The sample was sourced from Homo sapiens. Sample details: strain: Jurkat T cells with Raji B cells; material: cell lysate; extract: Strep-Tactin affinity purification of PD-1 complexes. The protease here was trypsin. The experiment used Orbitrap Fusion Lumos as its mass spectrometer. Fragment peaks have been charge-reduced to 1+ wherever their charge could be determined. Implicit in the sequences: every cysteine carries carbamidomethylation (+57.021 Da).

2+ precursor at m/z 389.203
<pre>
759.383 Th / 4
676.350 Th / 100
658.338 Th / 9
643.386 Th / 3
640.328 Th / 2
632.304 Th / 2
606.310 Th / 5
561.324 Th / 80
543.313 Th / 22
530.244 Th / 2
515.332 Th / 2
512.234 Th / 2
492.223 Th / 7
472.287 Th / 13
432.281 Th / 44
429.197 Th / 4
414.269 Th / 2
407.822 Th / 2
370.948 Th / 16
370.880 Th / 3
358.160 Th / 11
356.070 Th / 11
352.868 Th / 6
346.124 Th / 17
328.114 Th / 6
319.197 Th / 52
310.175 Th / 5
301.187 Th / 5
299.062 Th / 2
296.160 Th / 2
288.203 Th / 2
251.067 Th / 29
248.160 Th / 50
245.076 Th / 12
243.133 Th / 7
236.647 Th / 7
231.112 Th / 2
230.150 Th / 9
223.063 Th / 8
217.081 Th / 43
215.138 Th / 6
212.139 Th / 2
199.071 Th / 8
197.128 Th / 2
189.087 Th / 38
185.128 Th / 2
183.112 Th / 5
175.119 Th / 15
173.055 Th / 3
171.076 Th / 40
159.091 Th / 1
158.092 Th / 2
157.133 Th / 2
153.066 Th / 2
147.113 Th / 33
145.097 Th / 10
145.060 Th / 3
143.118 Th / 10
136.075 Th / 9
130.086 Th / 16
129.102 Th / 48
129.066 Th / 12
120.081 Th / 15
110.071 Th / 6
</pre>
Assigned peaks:
147.113 y1
248.160 y2
319.197 y3
432.281 y4
561.324 y5
676.350 y6
217.081 b2
346.124 b3
530.244 b5
129.102 y1-18
130.086 y1-17
230.150 y2-18
301.187 y3-18
414.269 y4-18
543.313 y5-18
658.338 y6-18
199.071 b2-18
328.114 b3-18
512.234 b5-18
189.087 a2
157.133 int LA-28
185.128 int LA
215.138 int EL-28
243.133 int EL
245.076 int DE
358.160 int DEL
429.197 int DELA
Top candidate: TDELATK
Confidence: almost certain, 99%
Modified residues: none; Calculated mass: 776.3916 Da; Bond coverage: 6 of 6; Observed mass: 776.391 Da; Residues whose order the peaks leave open: none